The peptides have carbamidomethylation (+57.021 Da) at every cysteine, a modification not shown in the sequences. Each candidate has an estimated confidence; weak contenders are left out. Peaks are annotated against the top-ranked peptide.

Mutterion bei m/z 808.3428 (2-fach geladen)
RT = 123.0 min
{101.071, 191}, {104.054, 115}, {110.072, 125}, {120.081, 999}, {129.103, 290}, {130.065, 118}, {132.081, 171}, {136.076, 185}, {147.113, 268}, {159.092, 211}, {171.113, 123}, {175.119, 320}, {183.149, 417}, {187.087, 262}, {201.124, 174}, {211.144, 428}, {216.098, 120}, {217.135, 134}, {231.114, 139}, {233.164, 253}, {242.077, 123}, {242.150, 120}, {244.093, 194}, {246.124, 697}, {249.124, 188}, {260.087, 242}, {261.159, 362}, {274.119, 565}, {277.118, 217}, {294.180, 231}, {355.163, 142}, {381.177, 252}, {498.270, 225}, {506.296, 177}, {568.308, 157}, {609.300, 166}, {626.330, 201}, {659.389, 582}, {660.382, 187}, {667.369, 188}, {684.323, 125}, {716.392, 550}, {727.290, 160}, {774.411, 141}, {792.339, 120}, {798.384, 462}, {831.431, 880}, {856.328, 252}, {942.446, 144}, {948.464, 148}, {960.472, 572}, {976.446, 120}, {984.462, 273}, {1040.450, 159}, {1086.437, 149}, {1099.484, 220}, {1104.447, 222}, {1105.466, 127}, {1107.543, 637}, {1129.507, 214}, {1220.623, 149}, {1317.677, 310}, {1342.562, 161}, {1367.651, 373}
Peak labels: 147.113: y1 +K, 294.180: y2 +F, 498.270: y4 +GF, 626.330: y5 +Q, 798.384: y7 +GD, 984.462: y8 +W, 1099.484: y9 +D, 1342.562: y11 +NE, 274.119: b2 +SW, 129.103: y1-H2O, 609.300: y5-NH3, 246.124: a2, 101.071: immonium Q, 120.081: immonium F, 159.092: immonium W
Ranked matches:
- SWNEDWGDQGFFK [0.99]
Mods: none
Elemental formula: C75H94N18O23
Intensity explained: 30%
Bond coverage: 8 of 12
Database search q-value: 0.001
Neutral mass: 1614.671 Da
Residues whose order the peaks leave open: S1-W2, N3-E4, G7-D8, G10-F11

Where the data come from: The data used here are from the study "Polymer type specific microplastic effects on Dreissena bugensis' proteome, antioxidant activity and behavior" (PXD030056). Sample organism: Dreissena rostriformis bugensis. Quagga mussels (Dreissena bugensis) were exposed for nine days to microplastic particles of polyamide, polyethylene terephthalate, polystyrene or polylactic acid, or to ground mussel shell as a natural particle control. Behaviour, antioxidant enzyme activity and the digestive gland proteome were compared between exposure groups. Recorded for this sample: material: digestive gland. Cleaved with trypsin. MS used: Q Exactive HF-X.